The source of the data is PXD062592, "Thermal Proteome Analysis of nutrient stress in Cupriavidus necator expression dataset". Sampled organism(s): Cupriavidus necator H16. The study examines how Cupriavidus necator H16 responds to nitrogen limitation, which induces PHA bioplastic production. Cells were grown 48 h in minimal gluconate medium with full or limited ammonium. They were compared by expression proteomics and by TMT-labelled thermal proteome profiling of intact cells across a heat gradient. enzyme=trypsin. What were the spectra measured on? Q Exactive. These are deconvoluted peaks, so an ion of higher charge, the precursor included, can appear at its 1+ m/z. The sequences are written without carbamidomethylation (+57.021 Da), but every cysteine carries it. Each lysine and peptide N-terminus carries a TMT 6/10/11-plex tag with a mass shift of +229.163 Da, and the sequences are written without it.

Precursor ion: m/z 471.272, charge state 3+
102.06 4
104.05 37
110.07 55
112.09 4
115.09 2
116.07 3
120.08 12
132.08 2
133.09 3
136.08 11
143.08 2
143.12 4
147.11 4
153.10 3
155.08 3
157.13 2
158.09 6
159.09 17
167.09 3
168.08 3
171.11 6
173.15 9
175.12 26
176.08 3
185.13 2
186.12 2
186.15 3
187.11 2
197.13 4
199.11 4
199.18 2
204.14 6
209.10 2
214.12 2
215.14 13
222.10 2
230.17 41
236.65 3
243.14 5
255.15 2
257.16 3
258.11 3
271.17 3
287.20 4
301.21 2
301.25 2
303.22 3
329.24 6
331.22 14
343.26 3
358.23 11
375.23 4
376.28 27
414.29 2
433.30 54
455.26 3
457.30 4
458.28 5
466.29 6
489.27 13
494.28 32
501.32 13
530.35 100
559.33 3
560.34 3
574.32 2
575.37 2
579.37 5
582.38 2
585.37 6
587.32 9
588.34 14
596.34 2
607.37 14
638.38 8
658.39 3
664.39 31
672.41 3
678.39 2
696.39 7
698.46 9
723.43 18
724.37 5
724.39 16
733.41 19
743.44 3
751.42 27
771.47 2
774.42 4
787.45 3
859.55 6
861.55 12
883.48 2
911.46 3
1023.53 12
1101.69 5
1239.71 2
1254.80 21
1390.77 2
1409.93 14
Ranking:
- TYIGSMPGK | 99%
Modified residues: only the fixed ones
Calculated monoisotopic mass: 1410.7947 Da
Organism: Cupriavidus necator
Order not fixed by the main ion series: none
Fragment assignments:
530.35 → y(3)
433.30 → y(2)
230.17 → cleaved tag
104.05 → Imm-M
494.28 → b(2)
664.39 → b(4)
376.28 → y(1)
751.42 → b(5)
733.41 → b(5)-H2O
723.43 → a(5)
331.22 → b(1)
607.37 → b(3)
136.08 → Imm-Y
171.11 → internal IG
466.29 → a(2)
579.37 → a(3)
143.12 → internal IG-CO
303.22 → a(1)
155.08 → internal PG